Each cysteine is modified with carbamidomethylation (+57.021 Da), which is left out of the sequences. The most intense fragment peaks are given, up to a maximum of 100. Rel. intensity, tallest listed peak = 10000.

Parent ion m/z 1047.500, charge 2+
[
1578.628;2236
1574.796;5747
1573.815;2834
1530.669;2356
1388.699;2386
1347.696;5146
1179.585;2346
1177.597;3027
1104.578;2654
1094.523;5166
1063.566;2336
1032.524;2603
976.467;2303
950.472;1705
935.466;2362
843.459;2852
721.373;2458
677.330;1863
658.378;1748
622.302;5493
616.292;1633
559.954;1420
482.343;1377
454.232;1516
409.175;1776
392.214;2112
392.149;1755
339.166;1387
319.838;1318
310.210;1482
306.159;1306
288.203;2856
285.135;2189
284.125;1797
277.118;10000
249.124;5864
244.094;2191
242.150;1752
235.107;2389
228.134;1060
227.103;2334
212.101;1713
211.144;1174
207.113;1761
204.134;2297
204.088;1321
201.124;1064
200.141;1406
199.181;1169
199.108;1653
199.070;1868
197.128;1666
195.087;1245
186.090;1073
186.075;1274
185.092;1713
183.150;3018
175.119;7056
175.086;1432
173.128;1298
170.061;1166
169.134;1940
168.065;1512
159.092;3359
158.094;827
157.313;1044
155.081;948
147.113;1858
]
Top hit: FEDQPEGIDLEVVTESTGK picked at isotope +1 (0.85)
Intensity explained: 28%
Backbone bonds with an ion: 10 of 18
Source protein: Transcription elongation factor SPT5 (SUPT5H, O00267)
Protein's organism: Homo sapiens
Observed mass: 2092.985 Da (M+1 peak)
Annotated peaks: 277.118 -> b(2), 249.124 -> a(2), 622.302 -> y(6), 1347.696 -> y(13), 1177.597 -> y(11), 1573.815 -> y(15), 721.373 -> y(7), 204.134 -> y(2), 392.214 -> y(4), 147.113 -> y(1), 284.125 -> PEG internal, 392.149 -> b(3)

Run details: Sample organism: Homo sapiens. Conditions of this sample: material: colon mucosa biopsy (sigmoid); clinical group: healthy control; method: nanoLC C18, Q Exactive Plus, positive DDA, label-free. Proteolytic enzyme: trypsin. Fragmentation was done with HCD.